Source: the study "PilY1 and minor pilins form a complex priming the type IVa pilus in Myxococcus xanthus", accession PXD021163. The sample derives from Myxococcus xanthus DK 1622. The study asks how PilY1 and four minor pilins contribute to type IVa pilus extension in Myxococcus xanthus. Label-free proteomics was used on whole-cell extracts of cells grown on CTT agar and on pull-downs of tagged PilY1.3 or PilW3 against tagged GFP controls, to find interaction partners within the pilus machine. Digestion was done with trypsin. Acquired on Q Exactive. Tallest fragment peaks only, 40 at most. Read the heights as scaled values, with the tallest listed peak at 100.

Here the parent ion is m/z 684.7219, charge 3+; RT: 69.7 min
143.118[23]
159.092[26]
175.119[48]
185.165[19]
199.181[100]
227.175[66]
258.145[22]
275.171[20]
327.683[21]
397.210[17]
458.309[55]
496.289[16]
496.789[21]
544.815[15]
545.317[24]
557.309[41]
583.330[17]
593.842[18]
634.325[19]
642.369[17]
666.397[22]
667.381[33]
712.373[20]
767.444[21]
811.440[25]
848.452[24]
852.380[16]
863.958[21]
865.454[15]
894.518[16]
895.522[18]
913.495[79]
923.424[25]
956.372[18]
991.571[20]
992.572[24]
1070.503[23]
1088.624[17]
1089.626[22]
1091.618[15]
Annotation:
mz,ion
275.171,y2
634.325,y5
848.452,y7
863.958,y15++
913.495,y16++
227.175,b2
1091.618,b10
258.145,y2-NH3
593.842,b11-H2O++
199.181,a2
First choice: LLVQRPPGTELTLEMVQK (0.90)
Mods: none
Chemical formula: C91H158N24O27S
Mass error: -0.5 ppm
Explained intensity: 36%
Backbone bonds with an ion: 6 of 17
Protein: Helicase HerA central domain-containing protein (MXAN_1591, Q1DBY0)
Protein's organism: Myxococcus xanthus
Order taken from the database: Q4-E10, T12-L13, E14-V16, Q17-K18